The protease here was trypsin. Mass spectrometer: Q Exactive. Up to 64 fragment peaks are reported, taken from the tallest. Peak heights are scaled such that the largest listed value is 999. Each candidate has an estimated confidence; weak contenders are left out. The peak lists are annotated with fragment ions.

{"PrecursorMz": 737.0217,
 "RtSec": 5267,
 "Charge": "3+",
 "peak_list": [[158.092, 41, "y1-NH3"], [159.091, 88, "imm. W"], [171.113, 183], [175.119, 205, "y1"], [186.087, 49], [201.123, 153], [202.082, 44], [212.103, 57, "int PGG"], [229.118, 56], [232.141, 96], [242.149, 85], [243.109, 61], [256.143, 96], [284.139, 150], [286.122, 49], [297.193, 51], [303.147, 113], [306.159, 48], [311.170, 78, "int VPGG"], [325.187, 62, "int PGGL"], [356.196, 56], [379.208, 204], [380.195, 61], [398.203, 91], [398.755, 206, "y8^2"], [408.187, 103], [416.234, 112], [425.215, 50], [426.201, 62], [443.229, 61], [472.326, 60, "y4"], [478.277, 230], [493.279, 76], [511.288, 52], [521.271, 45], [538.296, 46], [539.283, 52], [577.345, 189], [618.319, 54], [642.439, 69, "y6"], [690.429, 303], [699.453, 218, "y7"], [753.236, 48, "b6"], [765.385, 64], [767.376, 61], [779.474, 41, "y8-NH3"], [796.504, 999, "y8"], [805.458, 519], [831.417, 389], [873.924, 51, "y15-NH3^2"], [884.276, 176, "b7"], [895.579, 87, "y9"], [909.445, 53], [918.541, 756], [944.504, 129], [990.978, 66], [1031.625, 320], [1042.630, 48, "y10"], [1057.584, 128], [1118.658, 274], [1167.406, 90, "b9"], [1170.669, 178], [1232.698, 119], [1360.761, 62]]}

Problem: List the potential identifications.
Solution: VGEC[Carbamidomethyl]M[Oxidation]C[Carbamidomethyl]MPWFVPGGLLALR (fairly high, 90%) or VGEC[Carbamidomethyl]MC[Carbamidomethyl]M[Oxidation]PWFVPGGLLALR (very low, 5%)
These differ only in where the modification sits.

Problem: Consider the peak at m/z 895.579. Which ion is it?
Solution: The ion y9 accounts for m/z 895.579: the last 9 residues (VPGGLLALR), charge 1+.

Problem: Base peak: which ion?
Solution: At m/z 796.504: y8, corresponding to the last 8 residues (PGGLLALR), charge 1+.

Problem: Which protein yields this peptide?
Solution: Cornifelin (DPMN_054661, A0A9D4CPW3), residues 88 to 106.